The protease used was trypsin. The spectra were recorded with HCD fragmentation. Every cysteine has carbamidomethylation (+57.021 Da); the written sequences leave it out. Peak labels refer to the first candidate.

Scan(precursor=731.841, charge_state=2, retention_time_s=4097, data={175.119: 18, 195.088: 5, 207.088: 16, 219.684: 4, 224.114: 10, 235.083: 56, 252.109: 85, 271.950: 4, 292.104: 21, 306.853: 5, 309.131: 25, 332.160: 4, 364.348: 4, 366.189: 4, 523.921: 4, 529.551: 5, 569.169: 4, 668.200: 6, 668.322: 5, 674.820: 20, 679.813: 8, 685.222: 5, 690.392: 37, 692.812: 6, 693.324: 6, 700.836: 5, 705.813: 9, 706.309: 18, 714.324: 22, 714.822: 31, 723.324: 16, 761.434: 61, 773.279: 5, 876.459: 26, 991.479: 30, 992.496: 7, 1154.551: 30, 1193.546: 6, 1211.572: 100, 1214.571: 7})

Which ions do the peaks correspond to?
y1 +R 175.119; y6 690.392; y7 +A 761.434; y8 +D 876.459; y9 +D 991.479; y10 +Y 1154.551; y11 +G 1211.572; y12++ +H 674.820; b2 +NH 252.109; b3 +G 309.131; b7 773.279; y11-H2O 1193.546; b2-NH3 235.083; b3-NH3 292.104; b6-NH3 685.222; a2 224.114; precursor-NH3++ 723.324; int HG 195.088; int APY 332.160

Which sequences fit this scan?
1. NHGYDDAPYAALR, probability 0.99

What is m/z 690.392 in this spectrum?
m/z 690.392, ion y6, the last 6 residues (PYAALR), charge 1+.

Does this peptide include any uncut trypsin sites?
No site was missed.

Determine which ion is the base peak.
m/z 1211.572, ion y11, the last 11 residues (GYDDAPYAALR), charge 1+.